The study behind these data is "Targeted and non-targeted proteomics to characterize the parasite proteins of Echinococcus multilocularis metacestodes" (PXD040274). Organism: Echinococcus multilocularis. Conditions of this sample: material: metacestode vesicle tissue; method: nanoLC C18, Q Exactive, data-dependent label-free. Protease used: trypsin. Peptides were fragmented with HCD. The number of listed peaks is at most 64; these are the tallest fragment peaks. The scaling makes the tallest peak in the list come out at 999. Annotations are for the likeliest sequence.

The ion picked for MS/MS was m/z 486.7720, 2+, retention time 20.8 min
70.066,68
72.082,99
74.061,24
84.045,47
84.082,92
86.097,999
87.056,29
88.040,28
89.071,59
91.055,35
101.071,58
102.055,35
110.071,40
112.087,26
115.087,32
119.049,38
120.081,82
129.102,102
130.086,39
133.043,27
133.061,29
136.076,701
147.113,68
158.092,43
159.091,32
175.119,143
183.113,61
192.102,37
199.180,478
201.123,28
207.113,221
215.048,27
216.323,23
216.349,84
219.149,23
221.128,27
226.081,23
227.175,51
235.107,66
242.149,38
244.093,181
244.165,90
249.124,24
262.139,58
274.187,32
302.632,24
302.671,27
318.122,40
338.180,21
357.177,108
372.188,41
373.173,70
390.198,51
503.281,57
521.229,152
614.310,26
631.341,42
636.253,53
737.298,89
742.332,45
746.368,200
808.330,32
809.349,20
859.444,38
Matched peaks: 84.045 is imm(Q-17) | 84.082 is imm(K-17) | 86.097 is imm(L/I) | 88.040 is imm(D) | 101.071 is imm(Q) | 129.102 is y1-18 | 130.086 is y1-17 | 147.113 is y1 | 199.180 is a2 | 227.175 is b2 | 262.139 is y2 | 357.177 is internal IDQ | 372.188 is y3-18 | 373.173 is y3-17 | 390.198 is y3 | 503.281 is y4 | 614.310 is y5-17 | 631.341 is y5 | 746.368 is y6 | 859.444 is y7
Potential peptides:
1. LIDQLQDK [99%]
Mods: none; Elemental formula: C42H73N11O15; Calculated mass: 971.5288 Da; Bond coverage: 7 of 7; Protein: Dystrophins A:C:F:G:H (EmuJ_000067800, A0A087VXD5); Taxon: Echinococcus multilocularis; Residues the ladder does not order: none